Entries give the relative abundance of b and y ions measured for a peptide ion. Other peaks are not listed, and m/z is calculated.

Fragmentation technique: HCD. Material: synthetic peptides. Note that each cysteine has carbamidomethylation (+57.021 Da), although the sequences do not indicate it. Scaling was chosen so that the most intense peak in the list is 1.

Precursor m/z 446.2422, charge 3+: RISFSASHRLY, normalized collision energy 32
* 182.081 [0.14] y1
* 270.192 [0.12] b2
* 294.666 [0.35] y4 2+
* 295.165 [0.12] y2
* 296.166 [0.03] b5 2+
* 338.182 [0.30] y5 2+
* 357.224 [0.59] b3
* 373.701 [0.07] y6 2+
* 417.217 [0.06] y7 2+
* 451.266 [0.30] y3
* 504.293 [0.73] b4
* 521.781 [0.21] b9 2+
* 578.323 [0.04] b10 2+
* 588.325 [0.67] y4
* 591.325 [0.64] b5
* 662.362 [0.33] b6
* 675.357 [1.00] y5
* 746.394 [0.44] y6
* 749.394 [0.15] b7
* 833.426 [0.21] y7
* 980.495 [0.02] y8
* 1067.527 [0.03] y9

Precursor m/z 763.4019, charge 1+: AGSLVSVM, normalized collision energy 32
* 129.066 [0.03] b2
* 150.058 [0.10] y1
* 216.098 [0.55] b3
* 249.127 [0.22] y2
* 329.182 [1.00] b4
* 336.159 [0.06] y3
* 428.250 [0.42] b5
* 435.227 [0.05] y4
* 515.282 [0.22] b6
* 614.351 [0.03] b7

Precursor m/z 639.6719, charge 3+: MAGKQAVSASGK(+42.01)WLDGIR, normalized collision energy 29
* 175.119 [0.20] y1
* 203.085 [0.04] b2
* 345.224 [0.43] y3
* 387.202 [0.03] b8 2+
* 460.251 [0.38] y4
* 465.264 [0.15] y7 2+
* 516.260 [0.04] b5
* 573.336 [0.55] y5
* 579.800 [0.03] b12 2+
* 587.297 [0.12] b6
* 672.840 [0.03] b13 2+
* 686.365 [0.20] b7
* 759.415 [1.00] y6
* 765.407 [0.03] y14 2+
* 773.397 [0.09] b8
* 844.435 [0.11] b9
* 857.965 [0.04] y16 2+
* 893.484 [0.09] y17 2+
* 929.520 [0.16] y7
* 931.467 [0.04] b10
* 986.542 [0.30] y8
* 988.488 [0.03] b11
* 1073.574 [0.25] y9
* 1144.611 [0.03] y10
* 1158.594 [0.08] b12
* 1231.643 [0.13] y11

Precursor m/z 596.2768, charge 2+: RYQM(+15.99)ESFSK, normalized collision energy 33
* 147.113 [0.56] y1
* 234.145 [1.00] y2
* 298.136 [0.08] b4 2+
* 320.172 [0.06] b2
* 362.658 [0.10] b5 2+
* 381.213 [0.19] y3
* 406.174 [0.14] b6 2+
* 448.230 [0.22] b3
* 468.245 [0.26] y4
* 523.224 [0.03] b8 2+
* 595.266 [0.15] b4
* 597.288 [0.05] y5
* 724.308 [0.29] b5
* 744.323 [0.02] y6
* 811.340 [0.45] b6
* 958.409 [0.45] b7
* 1035.445 [0.02] y8
* 1045.441 [0.25] b8

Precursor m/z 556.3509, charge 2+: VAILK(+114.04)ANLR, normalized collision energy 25
* 171.113 [0.22] b2
* 175.119 [0.09] y1
* 284.197 [0.37] b3
* 288.203 [0.05] y2
* 358.214 [0.04] y5 2+
* 397.281 [0.10] b4
* 402.246 [0.13] y3
* 414.756 [0.38] y6 2+
* 471.298 [1.00] y7 2+
* 473.283 [0.47] y4
* 506.817 [0.26] y8 2+
* 639.419 [0.16] b5
* 710.456 [0.05] b6
* 715.421 [0.68] y5
* 824.499 [0.02] b7
* 828.505 [0.69] y6
* 937.583 [0.04] b8
* 941.589 [0.32] y7
* 1012.626 [0.06] y8